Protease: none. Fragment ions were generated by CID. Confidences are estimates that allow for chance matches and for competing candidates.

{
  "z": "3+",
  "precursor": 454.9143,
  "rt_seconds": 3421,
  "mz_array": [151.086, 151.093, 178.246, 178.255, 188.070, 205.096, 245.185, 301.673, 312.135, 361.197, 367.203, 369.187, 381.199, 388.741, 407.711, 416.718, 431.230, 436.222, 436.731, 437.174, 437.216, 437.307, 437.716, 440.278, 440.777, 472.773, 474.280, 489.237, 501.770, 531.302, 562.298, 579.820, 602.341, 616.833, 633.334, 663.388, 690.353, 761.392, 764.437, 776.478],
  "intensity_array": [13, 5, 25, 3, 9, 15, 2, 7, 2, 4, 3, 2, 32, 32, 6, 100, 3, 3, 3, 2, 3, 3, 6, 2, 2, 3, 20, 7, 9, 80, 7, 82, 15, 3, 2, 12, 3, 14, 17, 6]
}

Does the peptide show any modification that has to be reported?
Nope.

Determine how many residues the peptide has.
It contains 12 residues.

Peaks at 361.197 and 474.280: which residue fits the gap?
gap=113.083; residue=leucine or isoleucine (L/I); residue mass=113.084

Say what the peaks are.
205.096 y1, 301.673 y5(2+), 361.197 y2, 381.199 b7(2+), 407.711 b8-18(2+), 416.718 b8(2+), 436.222 b9-18(2+), 474.280 y3, 501.770 b10(2+), 531.302 y4, 562.298 b4, 579.820 b11(2+), 602.341 y5, 633.334 b5, 690.353 b6, 761.392 b7

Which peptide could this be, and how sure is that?
RYLEAGAAGLRW (prob. 99%)

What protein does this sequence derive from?
Hsp70-binding protein 1 (HSPBP1, Q9NZL4), residues 152 to 163.

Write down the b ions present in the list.
b4, b5, b6, b7, b8, b10 and b11.

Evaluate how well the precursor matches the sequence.
theoretical_mz=454.9141; error=+0.5 ppm.